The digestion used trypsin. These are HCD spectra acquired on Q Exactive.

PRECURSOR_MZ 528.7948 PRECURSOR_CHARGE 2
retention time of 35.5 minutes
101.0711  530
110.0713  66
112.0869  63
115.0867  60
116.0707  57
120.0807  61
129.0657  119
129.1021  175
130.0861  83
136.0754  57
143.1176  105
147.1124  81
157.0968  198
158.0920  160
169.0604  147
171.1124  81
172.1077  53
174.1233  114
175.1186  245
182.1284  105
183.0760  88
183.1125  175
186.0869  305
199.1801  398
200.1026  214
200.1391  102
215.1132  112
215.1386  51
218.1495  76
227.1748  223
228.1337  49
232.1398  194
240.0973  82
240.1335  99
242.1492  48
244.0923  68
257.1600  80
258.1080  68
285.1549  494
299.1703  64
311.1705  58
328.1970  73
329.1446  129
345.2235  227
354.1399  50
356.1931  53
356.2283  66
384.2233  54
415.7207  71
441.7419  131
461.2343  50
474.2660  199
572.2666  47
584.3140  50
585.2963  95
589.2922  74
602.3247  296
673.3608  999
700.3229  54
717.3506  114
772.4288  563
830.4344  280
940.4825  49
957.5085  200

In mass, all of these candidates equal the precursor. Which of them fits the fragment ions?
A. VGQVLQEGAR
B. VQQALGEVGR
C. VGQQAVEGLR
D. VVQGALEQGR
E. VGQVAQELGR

Candidate E.

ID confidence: confident
Fragment ions: [(673.3608, "y_6"), (772.4288, "y_7"), (101.0711, "imm. Q"), (285.1549, "b_3"), (186.0869, "GQ internal"), (602.3247, "y_5"), (175.1186, "y_1"), (345.2235, "y_3"), (200.1026, "AQ internal"), (957.5085, "y_9"), (474.2660, "y_4"), (157.0968, "b_2"), (232.1398, "y_2"), (129.1021, "a_2"), (158.0920, "y_1-NH3"), (441.7419, "y_8-H2O(2+)"), (329.1446, "AQE internal"), (215.1132, "y_2-NH3"), (143.1176, "VA-CO internal"), (200.1391, "QV-CO internal"), (585.2963, "y_5-NH3"), (240.0973, "QE-H2O internal"), (171.1124, "VA internal"), (257.1600, "a_3"), (328.1970, "y_3-NH3"), (258.1080, "QE internal"), (356.2283, "a_4"), (299.1703, "QVA internal"), (112.0869, "imm. R-NH3"), (384.2233, "b_4"), (356.1931, "GQVA internal"), (172.1077, "AQ-CO internal"), (584.3140, "y_5-H2O"), (228.1337, "QV internal"), (940.4825, "y_9-NH3")]